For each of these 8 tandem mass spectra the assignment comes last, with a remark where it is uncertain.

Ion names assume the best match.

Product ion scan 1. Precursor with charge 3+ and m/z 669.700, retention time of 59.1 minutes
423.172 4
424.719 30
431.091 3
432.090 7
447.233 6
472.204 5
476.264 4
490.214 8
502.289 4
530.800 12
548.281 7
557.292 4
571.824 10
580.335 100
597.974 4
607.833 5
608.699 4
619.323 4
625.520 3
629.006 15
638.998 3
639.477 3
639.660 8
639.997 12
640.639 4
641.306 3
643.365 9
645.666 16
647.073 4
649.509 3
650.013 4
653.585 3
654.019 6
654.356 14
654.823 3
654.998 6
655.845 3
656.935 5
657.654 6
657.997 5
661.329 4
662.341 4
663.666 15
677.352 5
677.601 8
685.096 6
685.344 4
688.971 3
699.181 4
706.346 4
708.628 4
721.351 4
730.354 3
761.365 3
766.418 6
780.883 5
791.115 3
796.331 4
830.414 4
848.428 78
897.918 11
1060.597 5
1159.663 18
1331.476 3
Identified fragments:
424.719 y8(2+)
476.264 y4
502.289 b9(2+)
530.800 b10(2+)
571.824 b11-NH3(2+)
580.335 b11(2+)
607.833 y12(2+)
662.341 b6-H2O
766.418 b15(2+)
830.414 y8-H2O
848.428 y8
1060.597 b10
1159.663 b11
Possible peptides:
1. RPQPSNLPLGVPTSSPGFR (0.90)
Molecular formula: C89H143N27O26
Order taken from the database: R1-L7, P8-L9, P12-S15, P16-R19

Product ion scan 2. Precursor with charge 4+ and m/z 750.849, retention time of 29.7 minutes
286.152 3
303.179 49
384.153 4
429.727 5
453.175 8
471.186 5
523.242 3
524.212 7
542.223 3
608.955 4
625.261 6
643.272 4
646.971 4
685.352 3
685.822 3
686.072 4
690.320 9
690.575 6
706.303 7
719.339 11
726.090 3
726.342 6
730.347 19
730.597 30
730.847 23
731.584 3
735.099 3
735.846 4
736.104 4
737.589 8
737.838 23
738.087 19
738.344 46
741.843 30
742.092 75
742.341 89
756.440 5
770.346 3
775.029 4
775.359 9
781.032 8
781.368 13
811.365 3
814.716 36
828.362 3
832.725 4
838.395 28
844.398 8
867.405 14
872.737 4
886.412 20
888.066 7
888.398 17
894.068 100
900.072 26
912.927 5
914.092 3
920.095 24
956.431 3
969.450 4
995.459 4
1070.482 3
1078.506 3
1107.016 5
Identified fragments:
286.152 y2-NH3
303.179 y2
384.153 b4-NH3
471.186 b5-NH3
523.242 y8(2+)
542.223 b6-NH3
608.955 y15(3+)
643.272 b7-NH3
690.320 y25(4+)
690.575 y25(4+) iso1
719.339 y18(3+)
726.342 b15-H2O(2+)
738.344 y19(3+)
770.346 b8-H2O
781.032 y20(3+)
781.368 y20(3+) iso1
814.716 y21(3+)
838.395 y22(3+)
844.398 y14(2+)
867.405 y23(3+)
886.412 y24(3+)
900.072 b25(3+)
912.927 y15(2+)
920.095 y25(3+)
969.450 b19-H2O(2+)
995.459 b11-H2O
1078.506 y18(2+)
1107.016 y19(2+)
Possible peptides:
1. QNTGSATQGPAYHGVNRTDEM[Oxidation]LHTDQR (0.90)
Molecular formula: C121H190N42O46S
Order taken from the database: Q1-N2, P10-Y12, G14-D19, E20-D25, Q26-R27

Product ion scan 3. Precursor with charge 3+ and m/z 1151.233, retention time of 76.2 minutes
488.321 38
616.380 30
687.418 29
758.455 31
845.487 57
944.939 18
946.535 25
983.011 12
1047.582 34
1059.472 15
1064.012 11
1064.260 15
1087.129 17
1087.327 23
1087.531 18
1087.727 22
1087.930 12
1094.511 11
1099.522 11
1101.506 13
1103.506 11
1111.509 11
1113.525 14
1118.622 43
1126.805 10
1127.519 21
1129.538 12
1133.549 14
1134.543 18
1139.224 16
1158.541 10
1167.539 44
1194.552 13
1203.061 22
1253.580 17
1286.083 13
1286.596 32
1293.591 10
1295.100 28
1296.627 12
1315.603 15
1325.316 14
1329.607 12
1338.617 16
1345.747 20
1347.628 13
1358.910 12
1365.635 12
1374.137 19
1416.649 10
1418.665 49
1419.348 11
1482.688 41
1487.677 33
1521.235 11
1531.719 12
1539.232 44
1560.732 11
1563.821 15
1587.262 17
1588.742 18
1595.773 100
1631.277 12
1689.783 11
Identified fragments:
488.321 y4
616.380 y5
687.418 y6
758.455 y7
845.487 y8
946.535 y9
983.011 y19(2+)
1047.582 y10
1059.472 b11
1118.622 y11
1315.603 b13
1345.747 y13
1416.649 b14
1487.677 b15
1563.821 y15
1689.783 b17
Possible peptides:
1. QASSPNSSTAQQQTATTQASMNLATTSAAQLISR (0.90)
Molecular formula: C138H235N45O56S
Order taken from the database: Q1-Q11, Q18-A19, S20-M21, N22-L23, L31-R34

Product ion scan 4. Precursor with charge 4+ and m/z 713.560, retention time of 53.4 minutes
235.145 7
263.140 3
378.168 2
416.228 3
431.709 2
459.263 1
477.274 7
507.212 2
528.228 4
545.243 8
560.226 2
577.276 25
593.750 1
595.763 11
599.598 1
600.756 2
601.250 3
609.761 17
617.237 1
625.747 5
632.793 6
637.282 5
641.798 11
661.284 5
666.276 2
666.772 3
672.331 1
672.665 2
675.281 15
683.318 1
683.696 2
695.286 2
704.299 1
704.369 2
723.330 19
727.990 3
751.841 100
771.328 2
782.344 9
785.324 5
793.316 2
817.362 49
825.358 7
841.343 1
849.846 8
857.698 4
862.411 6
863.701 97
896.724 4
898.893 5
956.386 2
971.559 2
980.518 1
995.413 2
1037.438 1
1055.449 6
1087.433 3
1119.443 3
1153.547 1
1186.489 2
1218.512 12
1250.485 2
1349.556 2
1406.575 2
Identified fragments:
235.145 a2
263.140 b2
378.168 b3
416.228 y4
431.709 y8(2+)
507.212 b4
528.228 b8(2+)
545.243 y15(3+)
577.276 y11(2+)
599.598 y16(3+)
600.756 b9-H2O(2+)
601.250 b9-NH3(2+)
609.761 b9(2+)
632.793 y12-H2O(2+)
641.798 y12(2+)
666.276 b10-H2O(2+)
666.772 b10-NH3(2+)
675.281 b10(2+)
723.330 y13(2+)
727.990 y19(3+)
751.841 y14(2+)
782.344 y20(3+)
785.324 b12(2+)
817.362 y15(2+)
825.358 y21(3+)
849.846 b13(2+)
862.411 y8
863.701 y22(3+)
896.724 y23(3+)
898.893 y16(2+)
995.413 b16(2+)
1037.438 b8-H2O
1055.449 b8
1153.547 y11
1218.512 b9
1349.556 b10
1406.575 b11
Possible peptides:
1. YVDEYRNDYMGYEPGHPYGEPGSR (0.99)
Molecular formula: C126H171N33O42S
Order taken from the database: R6-D8, P14-H16, P17-E20, P21-R24

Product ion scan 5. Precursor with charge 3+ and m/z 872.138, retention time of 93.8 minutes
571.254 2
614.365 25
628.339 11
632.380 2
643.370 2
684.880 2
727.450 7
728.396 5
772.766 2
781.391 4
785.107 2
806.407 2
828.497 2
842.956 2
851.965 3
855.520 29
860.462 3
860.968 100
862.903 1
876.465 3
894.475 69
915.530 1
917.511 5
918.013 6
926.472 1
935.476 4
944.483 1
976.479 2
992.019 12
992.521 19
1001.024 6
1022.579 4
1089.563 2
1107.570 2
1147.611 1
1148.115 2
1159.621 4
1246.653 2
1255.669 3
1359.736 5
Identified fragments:
571.254 b5
614.365 y5
628.339 y11(2+)
632.380 int(PPNPIL)
684.880 y12(2+)
727.450 y6
728.396 y13(2+)
781.391 b7
828.497 y7
851.965 y16-H2O(2+)
860.968 y16(2+)
876.465 b8-H2O
894.475 b8
915.530 y8
917.511 y17(2+)
918.013 y17(2+) iso1
1022.579 y19(2+)
1159.621 b11
1246.653 b12
1255.669 y11
1359.736 b13
Possible peptides:
1. DFPPNPILPPASLPQDSTLPTIQR (0.90)
Molecular formula: C119H188N30O36
Order taken from the database: D1-N5, P6-I7, P9-A11, P14-D16, P20-R24

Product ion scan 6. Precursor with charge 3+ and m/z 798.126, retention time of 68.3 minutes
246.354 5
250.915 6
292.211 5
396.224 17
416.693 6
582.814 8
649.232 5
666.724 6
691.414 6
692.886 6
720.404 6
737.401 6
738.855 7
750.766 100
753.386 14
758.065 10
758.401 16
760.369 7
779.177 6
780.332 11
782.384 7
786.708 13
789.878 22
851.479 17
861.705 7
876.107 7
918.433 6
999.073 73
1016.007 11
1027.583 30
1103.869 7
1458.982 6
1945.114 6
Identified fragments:
396.224 b5
691.414 b8
750.766 y22(3+)
851.479 y16(2+)
999.073 y19(2+)
1027.583 y20(2+)
Possible peptides:
1. AAPVGPVVPTPTVLPM[Oxidation]GAPVPRPR (0.60)

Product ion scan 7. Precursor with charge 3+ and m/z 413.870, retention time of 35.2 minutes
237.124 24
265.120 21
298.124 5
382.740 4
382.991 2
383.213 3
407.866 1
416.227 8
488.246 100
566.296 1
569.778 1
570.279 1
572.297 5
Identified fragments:
237.124 a2
265.120 b2
407.866 prec-H2O(3+)
488.246 y8(2+)
569.778 y9(2+)
570.279 y9(2+) iso1
572.297 y4
Possible peptides:
1. TYFGAQPHYR (0.90)
Molecular formula: C58H78N16O15
Order taken from the database: F3-Q6, P7-R10

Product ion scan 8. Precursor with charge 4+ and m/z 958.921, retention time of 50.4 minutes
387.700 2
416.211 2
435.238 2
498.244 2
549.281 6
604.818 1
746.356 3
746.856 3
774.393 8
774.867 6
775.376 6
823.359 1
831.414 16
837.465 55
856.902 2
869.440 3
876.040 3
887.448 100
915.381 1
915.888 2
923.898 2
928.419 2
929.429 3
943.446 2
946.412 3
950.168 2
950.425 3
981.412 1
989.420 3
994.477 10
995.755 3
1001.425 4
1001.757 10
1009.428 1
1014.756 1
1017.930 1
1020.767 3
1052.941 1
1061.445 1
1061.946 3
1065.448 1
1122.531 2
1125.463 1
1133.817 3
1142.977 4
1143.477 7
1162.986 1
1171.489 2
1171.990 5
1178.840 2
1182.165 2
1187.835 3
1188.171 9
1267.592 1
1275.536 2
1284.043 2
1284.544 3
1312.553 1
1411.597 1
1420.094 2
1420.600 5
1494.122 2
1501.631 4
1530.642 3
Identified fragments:
387.700 y7(2+)
416.211 y8(2+)
435.238 y3
549.281 y5
746.356 y14(2+)
746.856 y14(2+) iso1
774.393 y7
774.867 y15(2+)
823.359 b16(2+)
831.414 y8
915.381 b18-NH3(2+)
915.888 b18-NH3(2+) iso1
923.898 b18(2+)
928.419 y18(2+)
989.420 b19(2+)
994.477 y9
1017.930 b20(2+)
1061.445 b21(2+)
1061.946 b21(2+) iso1
1065.448 b11-NH3
1122.531 y10
1142.977 b22(2+)
1143.477 b22(2+) iso1
1171.489 b23(2+)
1171.990 b23(2+) iso1
1275.536 b25-NH3(2+)
1284.043 b25(2+)
1284.544 b25(2+) iso1
1312.553 b26(2+)
1411.597 b28-NH3(2+)
1420.094 b28(2+)
1420.600 b28(2+) iso1
1501.631 b29(2+)
Possible peptides:
1. QPSGGQM[Oxidation]HSGVGSYQQNSMGSYGPQGSQYGPQGGYPR (0.80)
2. QPSGGQMHSGVGSYQQNSM[Oxidation]GSYGPQGSQYGPQGGYPR (0.05)

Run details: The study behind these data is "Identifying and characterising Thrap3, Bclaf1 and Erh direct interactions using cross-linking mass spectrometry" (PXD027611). Organism of origin: Mus musculus. Recorded for this sample: strain: mouse embryonic stem cells; material: nuclear extract; treatment: DSSO cross-linking; extract: anti-ARID1A immunoprecipitation, high-pH reversed-phase fractionated. The protein sample was treated with trypsin for digestion. MS/MS on Orbitrap Fusion Lumos, fragmentation by CID.